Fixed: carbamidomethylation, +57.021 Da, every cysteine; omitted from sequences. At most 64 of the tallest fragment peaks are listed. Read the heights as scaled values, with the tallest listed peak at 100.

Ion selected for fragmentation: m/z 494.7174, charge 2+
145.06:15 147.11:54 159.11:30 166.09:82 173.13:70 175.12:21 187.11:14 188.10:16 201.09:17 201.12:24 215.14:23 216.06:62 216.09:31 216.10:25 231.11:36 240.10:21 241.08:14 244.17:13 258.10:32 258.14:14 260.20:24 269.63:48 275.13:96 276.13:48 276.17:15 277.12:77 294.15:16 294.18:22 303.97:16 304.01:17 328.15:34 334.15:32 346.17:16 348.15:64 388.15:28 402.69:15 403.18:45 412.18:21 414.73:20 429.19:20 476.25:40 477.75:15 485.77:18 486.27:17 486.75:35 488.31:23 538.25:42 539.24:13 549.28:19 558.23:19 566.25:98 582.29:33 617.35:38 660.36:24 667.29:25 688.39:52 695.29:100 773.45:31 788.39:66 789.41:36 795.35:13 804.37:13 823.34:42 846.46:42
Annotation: 166.09 = y(1)+; 294.15 = y(2)+; 275.13 = b(2)+; 346.17 = b(3)+; 403.18 = b(4)+; 566.25 = b(5)+; 695.29 = b(6)+; 348.15 = b(6)++; 823.34 = b(7)+; 412.18 = b(7)++; 276.13 = y(2)-H2O+; 277.12 = y(2)-NH3+; 328.15 = b(3)-H2O+; 538.25 = a(5)+; 667.29 = a(6)+; 795.35 = a(7)+
First choice: HHAGYEQF
Match confidence: near certain, 99%
Mods: none; Elemental formula: C45H57N13O13; Calculated mass: 987.4199 Da; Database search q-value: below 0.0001; Protein match: Lysosome-associated membrane glycoprotein 2 (LAMP2, G3MXJ5); Protein's organism: Bos taurus; Precursor neutral mass: 987.420 Da; Order taken from the database: none

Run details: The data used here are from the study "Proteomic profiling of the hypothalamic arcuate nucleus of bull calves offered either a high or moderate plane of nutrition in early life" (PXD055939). Sample source (organism): Bos taurus. The study asks how a high versus moderate plane of nutrition from 2 to 12 weeks of age affects the proteome of the hypothalamic arcuate nucleus in dairy bull calves, in the context of earlier reproductive development. Arcuate nucleus tissue was collected at 12 weeks of age from calves in both diet groups and analysed by label-free proteomics, alongside miRNA and mRNA sequencing. Recorded for this sample: material: hypothalamic arcuate nucleus. Proteolysis: trypsin. The measurements used Q Exactive HF as the mass spectrometer and HCD for fragmentation.